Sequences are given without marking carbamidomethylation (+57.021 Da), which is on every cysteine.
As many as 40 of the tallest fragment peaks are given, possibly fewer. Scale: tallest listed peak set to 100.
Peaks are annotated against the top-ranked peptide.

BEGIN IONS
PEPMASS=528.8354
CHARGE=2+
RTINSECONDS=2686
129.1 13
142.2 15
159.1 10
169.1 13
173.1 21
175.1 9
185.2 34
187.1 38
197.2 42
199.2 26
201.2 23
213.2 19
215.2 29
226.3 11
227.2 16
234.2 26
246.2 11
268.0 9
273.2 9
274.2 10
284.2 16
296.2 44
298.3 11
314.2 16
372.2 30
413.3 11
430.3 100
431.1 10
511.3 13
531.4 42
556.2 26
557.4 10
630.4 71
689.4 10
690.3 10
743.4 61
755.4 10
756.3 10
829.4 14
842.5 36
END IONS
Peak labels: 430.3 y4 | 630.4 y6 | 743.4 y7 | 296.2 b3-18 | 197.2 b2-18 | 531.4 y5 | 187.1 a2 | 842.5 y8 | 372.2 y7^2 | 215.2 b2 | 234.2 y2 | 314.2 b3 | 129.1 y1-18 | 431.1 y4 M+1
Peptide: LTVIVTPVSK
Confidence: confident
Modified residues: none | Chemical formula: C49H89N11O14 | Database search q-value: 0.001 | Protein's organism: Homo sapiens

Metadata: Sample source (organism): Homo sapiens. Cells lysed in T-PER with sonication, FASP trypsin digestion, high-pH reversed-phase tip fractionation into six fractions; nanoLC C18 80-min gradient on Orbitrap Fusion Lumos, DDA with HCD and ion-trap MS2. Experimental condition: run type: fraction series; strain: HCCLM3; material: cultured cells; health: hepatocellular carcinoma; medium: DMEM with 10% fetal bovine serum; extract: whole-cell lysate tryptic peptides, high-pH reversed-phase fractionated; fraction: 6. Peptides were produced with trypsin as the protease. Fragmentation type: HCD. Fragment masses are of low resolution, good to about 0.5 m/z.